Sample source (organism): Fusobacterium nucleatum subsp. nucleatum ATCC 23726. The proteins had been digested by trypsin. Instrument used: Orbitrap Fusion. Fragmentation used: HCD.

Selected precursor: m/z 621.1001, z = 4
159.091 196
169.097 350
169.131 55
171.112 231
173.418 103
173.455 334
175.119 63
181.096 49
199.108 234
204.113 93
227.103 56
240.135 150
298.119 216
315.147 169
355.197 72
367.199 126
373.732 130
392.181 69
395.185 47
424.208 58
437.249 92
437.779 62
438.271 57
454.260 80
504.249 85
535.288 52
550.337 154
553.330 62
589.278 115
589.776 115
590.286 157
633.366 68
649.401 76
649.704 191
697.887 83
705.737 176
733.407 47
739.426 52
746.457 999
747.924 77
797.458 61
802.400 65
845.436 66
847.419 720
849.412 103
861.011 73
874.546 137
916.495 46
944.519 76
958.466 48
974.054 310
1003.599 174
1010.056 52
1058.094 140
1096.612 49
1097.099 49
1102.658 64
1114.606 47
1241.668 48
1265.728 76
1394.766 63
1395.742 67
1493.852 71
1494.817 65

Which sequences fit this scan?
PAPTPAPEKVVEYVEKPVIVYR [very high, 99%]

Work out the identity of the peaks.
b2 169.097 | internal-PT-CO 171.112 | y1 175.119 | internal-PT-H2O 181.096 | internal-PT 199.108 | internal-PE 227.103 | internal-PEK 355.197 | b4 367.199 | y6 2+ 373.732 | internal-VEY 392.181 | y3 437.249 | y7 2+ 437.779 | b6 535.288 | y4 550.337 | y10 2+ 633.366 | y5 649.401 | y16 3+ 649.704 | y11 2+ 697.887 | y18 3+ 705.737 | y19 3+ 739.426 | y6 746.457 | y14 2+ 861.011 | y7 874.546 | y16 2+ 974.054 | y8 1003.599 | y18 2+ 1058.094 | y9 1102.658 | y10 1265.728 | y11 1394.766 | y12 1493.852

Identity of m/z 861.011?
The ion y14 2+ accounts for m/z 861.011: the last 14 residues (KVVEYVEKPVIVYR), charge 2+.

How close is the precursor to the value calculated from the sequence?
The calculated m/z is 621.0993, so the error is +1.4 ppm.